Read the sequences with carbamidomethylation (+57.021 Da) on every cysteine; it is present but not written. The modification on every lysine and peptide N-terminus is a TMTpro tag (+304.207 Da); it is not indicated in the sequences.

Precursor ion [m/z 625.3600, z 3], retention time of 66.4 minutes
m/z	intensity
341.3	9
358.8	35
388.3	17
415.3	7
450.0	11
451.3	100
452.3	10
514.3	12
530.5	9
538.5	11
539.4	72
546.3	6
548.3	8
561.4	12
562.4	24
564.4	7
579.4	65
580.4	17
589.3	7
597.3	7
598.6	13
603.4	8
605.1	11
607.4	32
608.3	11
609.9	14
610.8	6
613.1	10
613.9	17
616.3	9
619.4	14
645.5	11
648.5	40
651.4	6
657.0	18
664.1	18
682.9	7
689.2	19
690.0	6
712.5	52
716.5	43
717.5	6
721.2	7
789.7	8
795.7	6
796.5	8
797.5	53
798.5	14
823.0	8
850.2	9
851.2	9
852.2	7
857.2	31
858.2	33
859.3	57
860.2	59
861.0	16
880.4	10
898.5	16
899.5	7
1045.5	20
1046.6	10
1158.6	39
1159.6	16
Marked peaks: y1 = 451.3, y2 = 579.4, y3 = 716.5, y3²⁺ = 358.8, y4²⁺ = 415.3, y6²⁺ = 539.4, y7²⁺ = 597.3, b4 = 797.5, b5 = 898.5, b5²⁺ = 450.0, b6 = 1045.5, b7 = 1158.6, b8²⁺ = 648.5, b9²⁺ = 712.5, y2-H2O = 561.4, y2-NH3 = 562.4, b5-H2O = 880.4, b6-H2O²⁺ = 514.3, precursor-H2O³⁺ = 619.4, y1+i = 452.3, y2+i = 580.4, y3+i = 717.5, b4+i = 798.5, b5+i = 899.5, b6+i = 1046.6, b7+i = 1159.6
Peptide: YTLDTFLHQK [99%]
PTMs: only the fixed ones
Formula: C75[13C]14H138N16[15N]4O23
Theoretical neutral mass: 1873.0595 Da
Intensity explained: 57%
Cleavages seen: 7 of 9
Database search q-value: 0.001
Organism: Homo sapiens
Neutral mass: 1873.058 Da

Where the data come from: This one is from Homo sapiens. Conditions of this sample: material: retina (macular punch inferior to fovea); mixed in multiplex: post-mortem interval 12 h and 18 h, 7 donors; fraction: high pH fraction 33% acetonitrile. The digest was prepared with trypsin. For these measurements the instrument was Orbitrap Eclipse and fragmentation was done by CID. Low-resolution MS/MS; allow 0.5 m/z on fragment masses.